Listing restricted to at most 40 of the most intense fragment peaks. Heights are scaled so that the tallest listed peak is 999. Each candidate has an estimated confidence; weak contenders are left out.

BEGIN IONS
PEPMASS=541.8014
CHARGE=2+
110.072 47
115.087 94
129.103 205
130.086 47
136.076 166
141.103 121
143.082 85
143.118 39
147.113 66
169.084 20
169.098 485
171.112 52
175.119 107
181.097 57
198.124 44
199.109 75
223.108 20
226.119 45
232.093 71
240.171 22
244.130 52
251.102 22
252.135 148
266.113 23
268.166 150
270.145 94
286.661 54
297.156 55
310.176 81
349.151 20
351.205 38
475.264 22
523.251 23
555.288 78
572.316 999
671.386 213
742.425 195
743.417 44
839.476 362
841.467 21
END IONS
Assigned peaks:
| m/z | ion |
|---|---|
| 115.09 | a2 |
| 141.10 | internal PA-28 |
| 143.08 | b2 |
| 143.12 | internal AV-28 |
| 169.10 | internal PA |
| 171.11 | internal AV |
| 175.12 | y1 |
| 181.10 | internal TP-18 |
| 199.11 | internal TP |
| 226.12 | b3-18 |
| 244.13 | b3 |
| 252.14 | internal ATP-18 |
| 268.17 | internal PAV |
| 270.15 | internal ATP |
| 286.66 | y5(2+) |
| 297.16 | internal PAQ |
| 475.26 | y4 |
| 555.29 | y5-17 |
| 572.32 | y5 |
| 671.39 | y6 |
| 742.43 | y7 |
| 839.48 | y8 |
Putative peptide: AATPAVPAQTR (0.99)
Chemical formula: C46H79N15O15; Calculated mass: 1081.5880 Da; Precursor error: +0.2 ppm; Intensity explained: 79%; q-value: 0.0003; Precursor neutral mass: 1081.588 Da

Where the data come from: Material from Neurospora crassa was analysed. The sample: strain: FGSC 2489; genotype: wild type; medium: Vogel's salts, pre-grown on 2% sucrose; treatment: D-xylose; dose: 2 mM; time: 2 minute. For digestion, trypsin was used. Data acquired on Q Exactive.